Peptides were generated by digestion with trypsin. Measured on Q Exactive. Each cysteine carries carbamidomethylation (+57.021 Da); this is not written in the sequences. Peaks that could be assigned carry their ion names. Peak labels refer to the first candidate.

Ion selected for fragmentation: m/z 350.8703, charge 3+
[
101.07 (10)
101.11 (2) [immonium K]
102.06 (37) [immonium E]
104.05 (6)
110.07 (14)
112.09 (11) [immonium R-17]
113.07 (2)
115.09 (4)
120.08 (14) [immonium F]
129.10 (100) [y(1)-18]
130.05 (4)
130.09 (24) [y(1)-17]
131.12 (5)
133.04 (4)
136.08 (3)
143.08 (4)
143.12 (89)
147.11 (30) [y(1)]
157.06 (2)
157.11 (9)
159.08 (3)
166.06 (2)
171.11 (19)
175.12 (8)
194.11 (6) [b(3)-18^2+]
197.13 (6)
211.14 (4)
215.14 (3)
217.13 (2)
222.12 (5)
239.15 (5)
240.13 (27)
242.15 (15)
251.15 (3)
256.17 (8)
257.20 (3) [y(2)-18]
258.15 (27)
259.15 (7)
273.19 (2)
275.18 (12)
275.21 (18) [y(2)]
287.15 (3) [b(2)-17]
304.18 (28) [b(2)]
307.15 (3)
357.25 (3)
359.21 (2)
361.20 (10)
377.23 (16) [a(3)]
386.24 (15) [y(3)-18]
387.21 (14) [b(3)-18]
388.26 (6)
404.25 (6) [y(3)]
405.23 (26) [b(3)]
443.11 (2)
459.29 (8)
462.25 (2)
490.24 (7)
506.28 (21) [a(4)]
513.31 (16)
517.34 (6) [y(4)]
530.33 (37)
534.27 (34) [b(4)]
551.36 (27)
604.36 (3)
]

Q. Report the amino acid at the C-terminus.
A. Lysine (K).

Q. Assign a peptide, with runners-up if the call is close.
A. {"RFTELEKK": "99%"}

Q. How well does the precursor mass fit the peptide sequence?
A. We calculate m/z 350.8696, so the error is +2.0 ppm.

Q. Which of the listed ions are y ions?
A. y1, y2, y3 and y4.

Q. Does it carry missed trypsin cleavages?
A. 2 altogether: after R1 and K7.